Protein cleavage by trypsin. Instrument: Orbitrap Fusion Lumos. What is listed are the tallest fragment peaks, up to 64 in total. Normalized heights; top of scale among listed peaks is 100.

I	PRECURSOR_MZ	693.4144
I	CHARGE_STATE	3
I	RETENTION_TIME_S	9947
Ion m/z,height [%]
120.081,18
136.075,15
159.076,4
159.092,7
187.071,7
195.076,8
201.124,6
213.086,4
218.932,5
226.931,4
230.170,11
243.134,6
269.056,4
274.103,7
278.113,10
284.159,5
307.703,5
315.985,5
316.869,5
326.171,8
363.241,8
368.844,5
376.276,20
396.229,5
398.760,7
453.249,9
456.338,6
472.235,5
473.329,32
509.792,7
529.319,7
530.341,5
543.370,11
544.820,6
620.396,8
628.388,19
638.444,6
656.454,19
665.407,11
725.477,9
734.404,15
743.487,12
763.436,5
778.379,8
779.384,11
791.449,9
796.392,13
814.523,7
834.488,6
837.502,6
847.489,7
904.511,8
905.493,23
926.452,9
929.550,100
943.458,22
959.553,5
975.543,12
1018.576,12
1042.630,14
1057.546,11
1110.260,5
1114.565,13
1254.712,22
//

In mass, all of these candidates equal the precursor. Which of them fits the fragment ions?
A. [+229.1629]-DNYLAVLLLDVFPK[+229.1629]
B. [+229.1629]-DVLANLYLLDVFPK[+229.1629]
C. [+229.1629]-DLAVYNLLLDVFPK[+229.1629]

The answer is [+229.1629]-DLAVYNLLLDVFPK[+229.1629], option C.

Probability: 99%
Marked peaks: 120.081 -> imm. F, 136.075 -> imm. Y, 230.170 -> intact tag, 278.113 -> int YN, 376.276 -> y1, 473.329 -> y2, 529.319 -> b3, 620.396 -> y3, 628.388 -> b4, 791.449 -> b5, 834.488 -> y5, 905.493 -> b6, 1018.576 -> b7